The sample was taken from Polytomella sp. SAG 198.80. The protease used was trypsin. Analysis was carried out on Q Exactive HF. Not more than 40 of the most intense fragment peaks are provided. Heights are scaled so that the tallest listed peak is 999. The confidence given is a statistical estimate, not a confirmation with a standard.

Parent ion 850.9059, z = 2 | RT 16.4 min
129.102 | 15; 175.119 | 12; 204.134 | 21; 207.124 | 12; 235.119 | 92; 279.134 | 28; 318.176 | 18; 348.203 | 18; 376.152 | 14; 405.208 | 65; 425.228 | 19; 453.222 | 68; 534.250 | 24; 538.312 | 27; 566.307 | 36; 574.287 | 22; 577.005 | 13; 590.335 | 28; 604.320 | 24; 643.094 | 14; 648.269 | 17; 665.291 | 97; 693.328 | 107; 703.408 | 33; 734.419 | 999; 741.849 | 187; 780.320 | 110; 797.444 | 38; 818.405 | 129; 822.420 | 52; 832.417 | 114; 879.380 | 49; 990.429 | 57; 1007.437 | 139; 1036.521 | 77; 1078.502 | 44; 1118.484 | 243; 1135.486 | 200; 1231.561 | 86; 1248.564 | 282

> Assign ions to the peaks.
- y2+ +GK, 204.134
- y3+ +N, 318.176
- y4+ +S, 405.208
- y5+ +E, 534.250
- y6+ +M, 665.291
- y7+ +D, 780.320
- y8+ +V, 879.380
- y9+ +Q, 1007.437
- y10+ +Q, 1135.486
- y11+ +I, 1248.564
- y12++ +H, 693.328
- y13++ +P, 741.849
- b4+, 453.222
- b5+ +I, 566.307
- b7+ +QQ, 822.420
- b9+ +VD, 1036.521
- y1-H2O+, 129.102
- y6-NH3+, 648.269
- y9-NH3+, 990.429
- y10-NH3+, 1118.484
- y11-NH3+, 1231.561
- a4+, 425.228
- a5+, 538.312
- internal PH-CO, 207.124
- internal PH, 235.119
- internal PHI, 348.203
- internal PHIQQ, 604.320

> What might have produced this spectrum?
FAPHIQQVDMESNGK, confident, 99%